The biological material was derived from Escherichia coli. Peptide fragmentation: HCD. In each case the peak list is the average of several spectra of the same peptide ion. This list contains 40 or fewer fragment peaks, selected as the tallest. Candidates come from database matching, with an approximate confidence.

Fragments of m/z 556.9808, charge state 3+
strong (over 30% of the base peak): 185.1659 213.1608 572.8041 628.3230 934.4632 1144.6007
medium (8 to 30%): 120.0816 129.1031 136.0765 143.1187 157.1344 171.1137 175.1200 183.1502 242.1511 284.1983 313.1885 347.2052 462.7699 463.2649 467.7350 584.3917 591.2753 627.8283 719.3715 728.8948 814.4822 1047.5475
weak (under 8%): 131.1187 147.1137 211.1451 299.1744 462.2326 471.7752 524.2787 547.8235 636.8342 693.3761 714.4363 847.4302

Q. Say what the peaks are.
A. y1 +R = 175.1200; y3 +AT = 347.2052; y4 +D = 462.2326; y5 +E = 591.2753; y6 +K = 719.3715; y7 +Q = 847.4302; y8 +S = 934.4632; y8^2 = 467.7350; y9 +I = 1047.5475; y9^2 = 524.2787; y10 +P = 1144.6007; y10^2 = 572.8041; y11^2 +Q = 636.8342; y12^2 +L = 693.3761; y13^2 +A = 728.8948; b2 +VI = 213.1608; b3 +A = 284.1983; y11-18^2 = 627.8283; y11-17^2 = 628.3230; a2 = 185.1659; internal-PI-28 = 183.1502; internal-PI = 211.1451; internal-LQ = 242.1511; internal-ALQ = 313.1885

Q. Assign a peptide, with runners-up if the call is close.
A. VIALQPISQKEDATR
ID confidence: confident, 99%

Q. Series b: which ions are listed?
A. b2 and b3.

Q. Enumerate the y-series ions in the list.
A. y1, y3, y4, y5, y6, y7, y8, y9, y10, y11, y12 and y13.